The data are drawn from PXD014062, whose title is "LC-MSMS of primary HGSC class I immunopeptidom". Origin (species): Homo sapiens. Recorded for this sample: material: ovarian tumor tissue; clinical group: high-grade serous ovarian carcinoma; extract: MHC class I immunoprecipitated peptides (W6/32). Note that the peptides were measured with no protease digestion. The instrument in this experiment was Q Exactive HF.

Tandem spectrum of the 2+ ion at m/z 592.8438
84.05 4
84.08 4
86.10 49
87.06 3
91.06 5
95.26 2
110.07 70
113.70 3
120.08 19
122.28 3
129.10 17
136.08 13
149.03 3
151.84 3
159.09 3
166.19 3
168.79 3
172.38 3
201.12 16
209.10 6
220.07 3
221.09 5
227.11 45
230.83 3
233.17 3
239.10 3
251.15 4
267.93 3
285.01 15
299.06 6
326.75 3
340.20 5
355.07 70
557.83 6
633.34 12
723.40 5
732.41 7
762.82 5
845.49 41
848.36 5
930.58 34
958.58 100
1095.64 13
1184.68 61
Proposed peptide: RLFTDVLLHA
Estimated probability: 99%
Could also be: none
Molecular formula: C55H89N15O14
Theoretical neutral mass: 1183.6713 Da
Precursor error: +1.4 ppm
Share of listed intensity explained: 68%
Bonds covered: 5 of 9
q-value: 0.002
Source protein: Ectoderm-neural cortex protein 1 (ENC1, O14682)
Order not shown by the fragments: R1-D5
Peak labels:
- 227.11: y2 +HA
- 340.20: y3 +L
- 633.34: b5
- 732.41: b6 +V
- 845.49: b7 +L
- 958.58: b8 +L
- 1095.64: b9 +H
- 209.10: y2-H2O
- 930.58: a8
- 1184.68: p
- 251.15: internal LH
- 86.10: imm. L/I
- 110.07: imm. H
- 120.08: imm. F